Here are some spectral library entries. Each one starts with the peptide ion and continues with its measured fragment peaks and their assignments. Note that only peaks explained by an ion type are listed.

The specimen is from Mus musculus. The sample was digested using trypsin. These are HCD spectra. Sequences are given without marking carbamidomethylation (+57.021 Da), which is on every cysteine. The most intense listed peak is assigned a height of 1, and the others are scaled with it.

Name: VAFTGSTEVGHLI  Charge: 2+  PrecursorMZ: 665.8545
[102.055,0.03] (imm(E)), [110.072,0.14] (imm(H)), [120.081,1.00] (imm(F)), [143.118,0.32] (a2), [171.113,0.34] (b2),
[195.088,0.15] (int GH), [221.128,0.17] (int FT-CO), [231.113,0.04] (int FT-H2O), [245.186,0.04] (y2), [249.123,0.11] (int FT),
[251.151,0.04] (int HL), [294.156,0.06] (int VGH), [308.172,0.13] (int GHL), [318.180,0.04] (b3), [382.244,0.15] (y3),
[439.266,0.12] (y4), [538.334,0.03] (y5), [768.419,0.03] (y7), [855.452,0.03] (y8), [912.474,0.13] (y9),
[1013.522,0.11] (y10), [1160.589,0.03] (y11)
ID confidence: 99%

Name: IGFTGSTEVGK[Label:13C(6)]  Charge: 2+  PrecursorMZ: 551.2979
[102.056,0.06] (imm(E)), [120.081,1.00] (imm(F)), [135.123,0.17] (y1-H2O), [136.106,0.06] (y1-NH3), [143.118,0.09] (a2),
[153.133,0.14] (y1), [159.077,0.02] (int TG), [171.113,0.15] (b2), [192.144,0.02] (y2-H2O), [201.123,0.51] (int EV-CO),
[210.155,0.20] (y2), [213.087,0.02] (int TE-H2O), [221.129,0.14] (int FT-CO), [229.118,0.12] (int EV), [231.098,0.05] (int TE),
[249.123,0.06] (int FT), [288.134,0.05] (int GFT-H2O), [306.144,0.05] (int GFT), [309.223,0.16] (y3), [330.166,0.03] (int TEV),
[420.255,0.02] (y4-H2O), [438.266,0.02] (y4), [539.312,0.05] (y5), [626.345,0.03] (y6), [683.366,0.18] (y7),
[766.403,0.03] (y8-H2O), [784.414,0.21] (y8), [931.484,0.03] (y9), [970.495,0.02] (y10-H2O), [988.504,0.13] (y10)
ID confidence: 99%